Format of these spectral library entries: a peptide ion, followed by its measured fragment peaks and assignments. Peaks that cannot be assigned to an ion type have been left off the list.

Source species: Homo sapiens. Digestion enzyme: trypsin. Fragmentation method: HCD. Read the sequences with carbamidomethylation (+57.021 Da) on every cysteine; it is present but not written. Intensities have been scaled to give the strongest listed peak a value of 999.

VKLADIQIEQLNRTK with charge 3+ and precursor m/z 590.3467
101.071 [82] [immonium Q]
102.055 [82] [immonium E]
129.102 [999] [y1-H2O]
130.086 [75] [y1-NH3]
147.112 [81] [y1]
228.170 [111] [b2]
300.154 [129] [int. LAD]
518.305 [60] [y4]
557.324 [96] [y14³⁺]
679.365 [178] [y11²⁺]
714.890 [161] [y12²⁺]
759.446 [121] [y6]
771.434 [407] [y13²⁺]
888.485 [155] [y7]
1001.571 [112] [y8]
1129.625 [66] [y9]
Match confidence: 0.99